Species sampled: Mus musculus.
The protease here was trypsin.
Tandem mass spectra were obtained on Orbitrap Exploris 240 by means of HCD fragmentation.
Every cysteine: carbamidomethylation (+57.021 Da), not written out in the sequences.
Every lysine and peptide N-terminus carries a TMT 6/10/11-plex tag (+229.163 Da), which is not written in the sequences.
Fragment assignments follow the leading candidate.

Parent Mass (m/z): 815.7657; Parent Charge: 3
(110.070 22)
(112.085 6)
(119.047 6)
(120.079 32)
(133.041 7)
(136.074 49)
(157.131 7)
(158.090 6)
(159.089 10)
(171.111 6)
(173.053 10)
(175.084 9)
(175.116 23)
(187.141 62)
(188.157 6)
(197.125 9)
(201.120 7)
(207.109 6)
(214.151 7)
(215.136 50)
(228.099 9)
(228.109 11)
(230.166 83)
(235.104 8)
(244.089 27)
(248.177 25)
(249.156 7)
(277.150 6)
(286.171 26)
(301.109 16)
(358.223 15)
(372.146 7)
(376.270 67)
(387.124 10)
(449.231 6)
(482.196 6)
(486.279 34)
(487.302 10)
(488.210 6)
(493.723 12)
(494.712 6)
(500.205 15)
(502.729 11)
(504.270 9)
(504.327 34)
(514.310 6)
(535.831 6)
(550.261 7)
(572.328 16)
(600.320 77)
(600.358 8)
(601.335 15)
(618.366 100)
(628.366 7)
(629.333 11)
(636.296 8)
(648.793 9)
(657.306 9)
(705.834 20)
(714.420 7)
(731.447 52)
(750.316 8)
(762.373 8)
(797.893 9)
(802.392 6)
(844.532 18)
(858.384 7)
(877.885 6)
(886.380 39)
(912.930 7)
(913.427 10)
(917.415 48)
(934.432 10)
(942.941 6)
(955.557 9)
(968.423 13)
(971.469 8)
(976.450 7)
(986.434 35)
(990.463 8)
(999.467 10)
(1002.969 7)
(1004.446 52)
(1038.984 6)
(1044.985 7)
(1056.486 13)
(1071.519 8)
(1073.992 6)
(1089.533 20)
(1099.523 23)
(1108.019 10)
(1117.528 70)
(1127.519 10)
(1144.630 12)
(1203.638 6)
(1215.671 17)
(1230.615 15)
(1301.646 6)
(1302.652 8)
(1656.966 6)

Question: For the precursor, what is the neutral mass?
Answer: Multiplying (m/z − 1.00728) by 3 gives a neutral mass of 2444.275 Da.

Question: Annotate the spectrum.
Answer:
* 376.270 = y1
* 504.327 = y2
* 618.366 = y3
* 731.447 = y4
* 844.532 = y5
* 1144.630 = y8
* 1215.671 = y9
* 358.223 = b1
* 486.279 = b2
* 600.320 = b3
* 802.392 = b4
* 917.415 = b5
* 1004.446 = b6
* 1117.528 = b7
* 1230.615 = b8
* 1301.646 = b9
* 487.302 = y2-17
* 600.358 = y3-18
* 601.335 = y3-17
* 714.420 = y4-17
* 955.557 = y6-17
* 986.434 = b6-18
* 1099.523 = b7-18
* 572.328 = a3
* 976.450 = a6
* 1089.533 = a7
* 173.053 = internal GD
* 201.120 = internal SL
* 244.089 = internal DQ
* 301.109 = internal GDQ
* 372.146 = internal AGDQ
* 159.089 = imm. W
* 230.166 = tag ion
* 1302.652 = b9 isotope

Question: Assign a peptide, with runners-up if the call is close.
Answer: QQNW[+15.9949]DSLIAGDQLINQK
Assignment confidence: 90%
Next best: -

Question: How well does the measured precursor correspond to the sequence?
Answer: theoretical_mz=815.7761; error=-12.8 ppm.

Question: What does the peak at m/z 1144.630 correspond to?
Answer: m/z: 1144.630 | Ion: y8 | Description: the last 8 residues (GDQLINQK), charge 1+

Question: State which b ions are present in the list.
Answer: b1, b2, b3, b4, b5, b6, b7, b8 and b9.